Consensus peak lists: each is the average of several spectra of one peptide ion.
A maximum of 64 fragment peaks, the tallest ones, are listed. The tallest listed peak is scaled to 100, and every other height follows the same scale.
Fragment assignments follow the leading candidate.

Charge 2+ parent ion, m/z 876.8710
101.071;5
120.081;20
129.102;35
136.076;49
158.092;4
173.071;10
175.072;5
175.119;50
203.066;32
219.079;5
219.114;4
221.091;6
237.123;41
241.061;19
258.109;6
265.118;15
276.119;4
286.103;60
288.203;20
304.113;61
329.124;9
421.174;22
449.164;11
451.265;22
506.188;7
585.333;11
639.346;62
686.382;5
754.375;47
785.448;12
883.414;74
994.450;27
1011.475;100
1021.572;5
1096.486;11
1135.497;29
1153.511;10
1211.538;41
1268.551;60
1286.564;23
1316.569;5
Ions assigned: 101.07 [Imm-Q], 136.08 [Imm-Y], 158.09 [y1-NH3], 175.07 [a2], 175.12 [y1], 203.07 [b2], 221.09 [int. YG], 237.12 [int. TY-CO], 258.11 [int. QE], 265.12 [int. TY], 276.12 [a3], 286.10 [b3-H2O], 288.20 [y2], 304.11 [b3], 449.16 [b4-H2O], 451.27 [y3], 506.19 [b5-H2O], 639.35 [y5], 754.38 [y6], 883.41 [y7], 994.45 [y8-NH3], 1011.48 [y8], 1211.54 [y9-H2O], 1268.55 [y10-H2O], 1286.56 [y10]
Match: SDTYGW(+31.99)QEDSTYIR
Confidence: confident
Runners-up: none in contention
PTMs: dioxidation on W6 | Cleavages seen: 10 of 13 | Protein: Aconitate hydratase A (acnA, P25516) | Protein positions: 628-641 | Residues the ladder does not order: S1-D2, G5-W6, S10-T11

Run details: The sample analysed here came from Escherichia coli. The peptide ions were fragmented by HCD.